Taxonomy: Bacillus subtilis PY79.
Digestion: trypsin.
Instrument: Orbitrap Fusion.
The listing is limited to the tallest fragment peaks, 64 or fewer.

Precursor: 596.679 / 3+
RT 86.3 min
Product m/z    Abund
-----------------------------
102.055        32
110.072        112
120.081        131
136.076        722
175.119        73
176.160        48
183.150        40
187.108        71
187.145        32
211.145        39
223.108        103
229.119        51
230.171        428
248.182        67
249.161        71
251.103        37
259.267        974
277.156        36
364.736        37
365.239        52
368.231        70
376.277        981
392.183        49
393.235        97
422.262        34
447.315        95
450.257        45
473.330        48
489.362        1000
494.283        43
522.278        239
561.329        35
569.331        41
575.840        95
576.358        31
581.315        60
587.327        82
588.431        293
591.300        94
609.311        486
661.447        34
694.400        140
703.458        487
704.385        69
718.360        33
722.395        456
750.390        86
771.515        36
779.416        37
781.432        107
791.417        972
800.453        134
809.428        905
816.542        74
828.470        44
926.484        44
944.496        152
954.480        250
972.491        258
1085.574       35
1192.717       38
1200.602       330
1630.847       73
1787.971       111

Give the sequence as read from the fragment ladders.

The precursor, m/z 596.679 with charge state 3+, has neutral mass 1787.015 Da.

The y series is read from the C-terminus and starts from water plus a proton (19.018):
y1 376.277: +357.259 = K(+229.16)
y2 489.362: +113.085 = L/I
y3 588.431: +99.069 = V
y4 703.458: +115.027 = D
y5 816.542: +113.084 = L/I
Gap between the last y ion and the whole peptide (MH+): 971.48 = a gap (residues unknown)

b series, reading in from the N-terminus, initial value a proton (1.007):
b1 393.235: +392.228 = Y with the terminal +229.16
b2 522.278: +129.043 = E
b3 609.311: +87.033 = S
b4 722.395: +113.084 = L/I
b5 809.428: +87.033 = S
b6 972.491: +163.063 = Y
b7 1085.574: +113.083 = L/I
b8 1200.602: +115.028 = D
MH+ less water exceeds the last b ion by 569.41, corresponding to a gap (residues unknown)

The matching sequence is [TMT6plex]-YESLSYLDVLK[TMT6plex], which has a calculated mass of 1787.012 Da. The ladders do not distinguish L from I.

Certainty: 0.99
Assignments:
y1	376.277
y2	489.362
y3	588.431
y4	703.458
y5	816.542
b1	393.235
b2	522.278
b3	609.311
b4	722.395
b5	809.428
b6	972.491
b7	1085.574
b8	1200.602
b3-H2O	591.300
b4-H2O	704.385
b5-H2O	791.417
b6-H2O	954.480
a1	365.239
a2	494.283
a3	581.315
a4	694.400
a5	781.432
a6	944.496
int SY-CO	223.108
int LD	229.119
int YL-CO	249.161
int SY	251.103
int YL	277.156
int YLD	392.183
immonium E	102.055
immonium Y	136.076
cleaved tag	230.171